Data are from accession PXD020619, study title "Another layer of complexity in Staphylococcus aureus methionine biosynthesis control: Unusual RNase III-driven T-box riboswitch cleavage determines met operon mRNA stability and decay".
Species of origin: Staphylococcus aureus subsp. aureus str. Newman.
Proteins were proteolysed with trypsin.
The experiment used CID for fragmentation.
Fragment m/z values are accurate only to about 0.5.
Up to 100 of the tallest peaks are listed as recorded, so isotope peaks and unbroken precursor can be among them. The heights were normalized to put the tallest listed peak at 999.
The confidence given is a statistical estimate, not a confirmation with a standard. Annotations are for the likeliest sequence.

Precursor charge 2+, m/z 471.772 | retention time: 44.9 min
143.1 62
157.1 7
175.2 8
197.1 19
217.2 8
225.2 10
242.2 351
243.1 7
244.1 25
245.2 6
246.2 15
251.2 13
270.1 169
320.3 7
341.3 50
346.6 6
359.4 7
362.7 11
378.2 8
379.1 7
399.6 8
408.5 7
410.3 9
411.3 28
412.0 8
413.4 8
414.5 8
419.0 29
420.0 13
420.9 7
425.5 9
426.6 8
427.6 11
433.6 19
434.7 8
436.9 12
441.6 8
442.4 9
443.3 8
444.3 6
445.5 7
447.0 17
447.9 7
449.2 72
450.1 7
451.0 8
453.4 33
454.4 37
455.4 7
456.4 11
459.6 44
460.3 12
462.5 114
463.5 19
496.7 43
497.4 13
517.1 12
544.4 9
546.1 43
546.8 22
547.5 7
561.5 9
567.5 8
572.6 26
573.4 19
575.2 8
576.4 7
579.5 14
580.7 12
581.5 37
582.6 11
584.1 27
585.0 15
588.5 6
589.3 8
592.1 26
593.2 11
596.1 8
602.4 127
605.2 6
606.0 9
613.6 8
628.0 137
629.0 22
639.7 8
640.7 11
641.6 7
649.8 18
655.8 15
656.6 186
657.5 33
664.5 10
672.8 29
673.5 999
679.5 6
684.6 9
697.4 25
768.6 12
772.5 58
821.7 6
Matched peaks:
mz,ion
602.4,y5
673.5,y6 +A
772.5,y7 +V
270.1,b2 +[+57.0215]-LV
697.4,b6
143.1,a1
242.2,a2
462.5,prec-H2O²⁺
Match: [+57.0215]-LVAENIAR
Certainty: 0.85
Also possible: -
Mods: carbamidomethylation on the N-terminus
Calculated monoisotopic mass: 941.5294 Da
Share of listed intensity explained: 53%
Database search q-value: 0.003
Protein match: Small ribosomal subunit protein uS3 (rpsC, A6QJ86)
Position in protein: 114-121
Protein's organism: Staphylococcus aureus
Precursor neutral mass: 941.529 Da
Residues whose order the peaks leave open: E4-I6, A7-R8